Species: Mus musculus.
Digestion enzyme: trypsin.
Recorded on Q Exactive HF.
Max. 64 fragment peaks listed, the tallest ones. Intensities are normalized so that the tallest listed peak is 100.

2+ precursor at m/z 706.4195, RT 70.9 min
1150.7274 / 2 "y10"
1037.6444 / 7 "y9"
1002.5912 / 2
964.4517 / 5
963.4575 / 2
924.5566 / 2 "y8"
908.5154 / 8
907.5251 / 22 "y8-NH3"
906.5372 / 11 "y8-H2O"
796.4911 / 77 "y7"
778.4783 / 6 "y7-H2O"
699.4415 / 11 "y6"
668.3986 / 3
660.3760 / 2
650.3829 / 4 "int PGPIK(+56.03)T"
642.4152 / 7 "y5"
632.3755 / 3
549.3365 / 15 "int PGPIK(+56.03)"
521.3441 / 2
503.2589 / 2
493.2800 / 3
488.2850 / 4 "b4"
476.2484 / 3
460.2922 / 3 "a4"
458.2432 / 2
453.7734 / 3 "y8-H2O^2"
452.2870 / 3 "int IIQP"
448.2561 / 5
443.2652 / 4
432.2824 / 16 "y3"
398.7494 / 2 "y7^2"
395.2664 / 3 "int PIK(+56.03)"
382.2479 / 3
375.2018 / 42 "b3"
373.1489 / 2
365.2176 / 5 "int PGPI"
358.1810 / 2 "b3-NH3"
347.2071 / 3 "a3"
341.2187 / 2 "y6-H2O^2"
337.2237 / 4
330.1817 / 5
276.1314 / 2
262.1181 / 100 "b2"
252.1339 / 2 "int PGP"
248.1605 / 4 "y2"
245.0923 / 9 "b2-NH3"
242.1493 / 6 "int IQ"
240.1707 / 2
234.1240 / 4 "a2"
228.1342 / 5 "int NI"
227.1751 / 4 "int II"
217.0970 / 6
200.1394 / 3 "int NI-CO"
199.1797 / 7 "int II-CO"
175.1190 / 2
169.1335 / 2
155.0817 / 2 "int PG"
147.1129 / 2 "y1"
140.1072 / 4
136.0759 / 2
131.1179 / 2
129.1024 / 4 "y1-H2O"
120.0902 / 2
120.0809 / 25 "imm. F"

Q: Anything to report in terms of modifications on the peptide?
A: Yes: propionylation on K10.

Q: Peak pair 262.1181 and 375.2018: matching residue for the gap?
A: The residue matching the gap of 113.0837 is leucine or isoleucine (L/I), residue mass 113.0841.

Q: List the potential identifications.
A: FNIIQPGPIK(+56.03)TK [probable, 90%]

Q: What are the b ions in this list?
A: b2, b3 and b4.